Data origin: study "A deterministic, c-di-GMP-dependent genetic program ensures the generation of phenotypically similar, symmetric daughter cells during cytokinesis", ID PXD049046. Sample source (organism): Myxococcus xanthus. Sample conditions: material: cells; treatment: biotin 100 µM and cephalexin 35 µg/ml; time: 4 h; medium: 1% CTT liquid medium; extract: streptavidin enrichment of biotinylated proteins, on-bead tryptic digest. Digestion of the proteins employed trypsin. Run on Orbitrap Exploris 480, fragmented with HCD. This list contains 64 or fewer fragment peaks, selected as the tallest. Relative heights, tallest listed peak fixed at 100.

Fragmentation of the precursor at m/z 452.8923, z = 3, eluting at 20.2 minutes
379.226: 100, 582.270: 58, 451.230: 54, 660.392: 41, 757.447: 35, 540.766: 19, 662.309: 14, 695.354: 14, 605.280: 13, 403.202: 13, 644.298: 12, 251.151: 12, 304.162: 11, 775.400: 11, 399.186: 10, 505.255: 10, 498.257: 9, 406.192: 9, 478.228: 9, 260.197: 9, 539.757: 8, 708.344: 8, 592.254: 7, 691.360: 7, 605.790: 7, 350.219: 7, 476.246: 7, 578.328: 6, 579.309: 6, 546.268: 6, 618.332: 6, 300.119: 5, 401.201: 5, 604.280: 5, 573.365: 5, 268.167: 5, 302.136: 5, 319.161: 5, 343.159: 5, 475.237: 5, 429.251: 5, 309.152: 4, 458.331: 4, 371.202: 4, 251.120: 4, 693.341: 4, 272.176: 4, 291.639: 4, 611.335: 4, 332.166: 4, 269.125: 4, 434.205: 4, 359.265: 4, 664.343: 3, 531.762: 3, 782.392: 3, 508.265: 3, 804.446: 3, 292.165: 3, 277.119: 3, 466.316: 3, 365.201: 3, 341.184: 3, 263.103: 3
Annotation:
304.16 → y2
451.23 → y3
582.27 → y4
291.64 → y4^2
695.35 → y5
782.39 → y6
292.17 → b2
478.23 → b4
662.31 → b6
775.40 → b7
434.21 → y3-NH3
644.30 → b6-H2O
332.17 → int SLM
Top hit: YKGEPSLMFER [99%]
Modified residues: none | Molecular formula: C61H93N15O18S | Calculated mass: 1355.6544 Da | Error: +0.5 ppm | Share of listed intensity explained: 30% | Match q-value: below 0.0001 | Measured neutral mass: 1355.655 Da